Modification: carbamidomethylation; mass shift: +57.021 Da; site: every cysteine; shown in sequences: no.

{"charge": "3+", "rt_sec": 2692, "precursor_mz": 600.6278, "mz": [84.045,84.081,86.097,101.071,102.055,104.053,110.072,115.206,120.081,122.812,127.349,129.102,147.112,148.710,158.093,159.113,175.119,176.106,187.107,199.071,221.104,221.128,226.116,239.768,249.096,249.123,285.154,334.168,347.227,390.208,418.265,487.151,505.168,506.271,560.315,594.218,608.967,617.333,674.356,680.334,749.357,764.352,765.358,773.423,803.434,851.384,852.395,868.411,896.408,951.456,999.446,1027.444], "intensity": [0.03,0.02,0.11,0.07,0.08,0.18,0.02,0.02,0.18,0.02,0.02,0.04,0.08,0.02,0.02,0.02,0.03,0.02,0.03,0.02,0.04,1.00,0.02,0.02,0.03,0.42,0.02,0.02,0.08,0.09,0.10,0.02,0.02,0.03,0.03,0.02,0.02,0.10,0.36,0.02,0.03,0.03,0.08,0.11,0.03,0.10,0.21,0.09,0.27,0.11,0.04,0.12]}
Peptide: RSYVSSSEMVGGGLASGR - confident
Elemental formula: C73H122N24O27S; Share of listed intensity explained: 37%; Cleavages seen: 9 of 17
Assigned peaks: 674.356 -> y8, 896.408 -> b8, 104.053 -> Imm-M, 1027.444 -> b9, 86.097 -> Imm-L/I, 773.423 -> y9, 617.333 -> y7, 390.208 -> y4, 868.411 -> a8, 102.055 -> Imm-E, 560.315 -> y6, 175.119 -> y1, 506.271 -> b4, 749.357 -> b7-H2O, 84.045 -> Imm-E-H2O, 680.334 -> b6, 158.093 -> y1-NH3, 285.154 -> int GGGL

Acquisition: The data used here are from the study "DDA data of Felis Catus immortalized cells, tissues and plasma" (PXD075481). Material from Felis catus was analysed. Proteins were cut into peptides with trypsin. Instrument: Q Exactive HF (fragmentation by HCD).